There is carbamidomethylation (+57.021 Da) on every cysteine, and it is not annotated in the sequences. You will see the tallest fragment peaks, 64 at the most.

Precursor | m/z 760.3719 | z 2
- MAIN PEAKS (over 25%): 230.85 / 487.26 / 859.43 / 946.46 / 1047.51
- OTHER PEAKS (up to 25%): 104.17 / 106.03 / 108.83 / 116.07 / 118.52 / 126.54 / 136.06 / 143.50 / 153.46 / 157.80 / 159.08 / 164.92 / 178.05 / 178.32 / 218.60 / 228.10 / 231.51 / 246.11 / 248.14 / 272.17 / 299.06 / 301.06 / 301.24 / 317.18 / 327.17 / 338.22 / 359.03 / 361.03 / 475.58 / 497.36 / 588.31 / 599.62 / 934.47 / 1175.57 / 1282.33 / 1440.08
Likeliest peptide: TGSVQTSPSSTPGTGR, 99%
Modifications: none
Formula: C60H102N20O26
Theoretical neutral mass: 1518.7274 Da
Mass error: +1.2 ppm
Bonds covered: 8 of 15
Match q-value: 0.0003
Protein match: Regulating synaptic membrane exocytosis protein 2 (Rims2, Q9EQZ7)
Location: 1089-1104
Taxon: Mus musculus
Labelled peaks: 487.26 y5; 588.31 y6; 859.43 y9; 946.46 y10; 1047.51 y11; 1175.57 y12; 159.08 b2; 246.11 b3; 228.10 b3-H2O; 327.17 b4-H2O

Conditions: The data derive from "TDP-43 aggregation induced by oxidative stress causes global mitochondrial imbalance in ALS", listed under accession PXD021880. Derived from Mus musculus. Proteins were proteolysed with trypsin. Spectra were acquired on Q Exactive HF. The peak lists were processed by MaxQuant, which moves fragments of known charge to their 1+ m/z.